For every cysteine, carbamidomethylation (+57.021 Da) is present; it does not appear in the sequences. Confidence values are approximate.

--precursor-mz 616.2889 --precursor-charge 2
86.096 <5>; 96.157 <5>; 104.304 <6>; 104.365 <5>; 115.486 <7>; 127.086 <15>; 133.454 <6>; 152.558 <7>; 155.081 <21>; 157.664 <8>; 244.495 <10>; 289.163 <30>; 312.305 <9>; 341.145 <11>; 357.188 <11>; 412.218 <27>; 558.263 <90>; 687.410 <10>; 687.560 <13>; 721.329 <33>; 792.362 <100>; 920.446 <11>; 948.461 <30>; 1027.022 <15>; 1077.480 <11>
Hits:
  GPEGVAYPGDNR	very strong, 99%
PTMs: none
Calculated monoisotopic mass: 1230.5629 Da
Explained intensity: 69%
Bonds covered: 7 of 11
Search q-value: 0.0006
Source protein: Flagellar hook-associated protein 1 (flgK, Q73K70)
Protein positions: 510-521
Taxon: Treponema denticola
Observed mass: 1230.563 Da
Matched peaks:
a2: 127.086
b2: 155.081
y2: 289.163
b4: 341.145
y5: 558.263
y6: 721.329
y7: 792.362
y9: 948.461
y10: 1077.480

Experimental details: Digestion: trypsin. Spectrometer: LTQ Orbitrap. Fragment m/z values are singly charged equivalents where a charge could be assigned, and as recorded otherwise.